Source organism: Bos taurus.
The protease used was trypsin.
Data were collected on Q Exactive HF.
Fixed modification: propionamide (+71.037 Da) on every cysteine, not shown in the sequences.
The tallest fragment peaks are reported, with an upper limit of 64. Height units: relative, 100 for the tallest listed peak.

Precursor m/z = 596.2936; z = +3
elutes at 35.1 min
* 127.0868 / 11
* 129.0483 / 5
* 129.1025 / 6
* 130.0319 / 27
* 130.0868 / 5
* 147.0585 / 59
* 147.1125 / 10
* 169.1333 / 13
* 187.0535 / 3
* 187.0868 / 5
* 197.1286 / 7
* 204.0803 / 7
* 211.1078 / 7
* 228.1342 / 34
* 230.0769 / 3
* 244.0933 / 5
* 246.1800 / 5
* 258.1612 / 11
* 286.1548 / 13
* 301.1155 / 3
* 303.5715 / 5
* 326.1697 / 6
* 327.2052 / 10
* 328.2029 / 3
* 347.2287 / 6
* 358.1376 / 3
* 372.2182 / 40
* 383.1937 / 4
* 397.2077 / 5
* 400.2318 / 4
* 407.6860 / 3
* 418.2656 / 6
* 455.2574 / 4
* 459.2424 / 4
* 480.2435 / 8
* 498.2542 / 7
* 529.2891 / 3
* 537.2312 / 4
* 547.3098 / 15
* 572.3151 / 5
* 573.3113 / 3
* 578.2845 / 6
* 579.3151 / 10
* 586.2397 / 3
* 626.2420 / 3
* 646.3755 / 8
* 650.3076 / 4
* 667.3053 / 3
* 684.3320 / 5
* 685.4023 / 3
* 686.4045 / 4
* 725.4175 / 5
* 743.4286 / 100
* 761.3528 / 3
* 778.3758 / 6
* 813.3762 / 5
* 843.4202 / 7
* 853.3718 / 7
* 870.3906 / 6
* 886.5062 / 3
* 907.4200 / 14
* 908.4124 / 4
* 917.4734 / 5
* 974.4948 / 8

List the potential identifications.
* VQVQDNEGCPVEATVK: confident

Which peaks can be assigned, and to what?
129.1025	y1-18
130.0868	y1-17
147.1125	y1
169.1333	int(PV-28)
197.1286	int(PV)
211.1078	b2-17
228.1342	b2
230.0769	int(DN)
244.0933	int(QD)
246.1800	y2
301.1155	int(NEG)
326.1697	int(PVE)
327.2052	b3
347.2287	y3
358.1376	int(QDN)
372.2182	y7^2
397.2077	int(PVEA)
418.2656	y4
455.2574	b4
459.2424	y8^2
498.2542	int(PVEAT)
547.3098	y5
646.3755	y6
667.3053	b6-17
684.3320	b6
725.4175	y7-18
743.4286	y7
813.3762	b7
853.3718	b8-17
870.3906	b8
917.4734	y8
974.4948	y9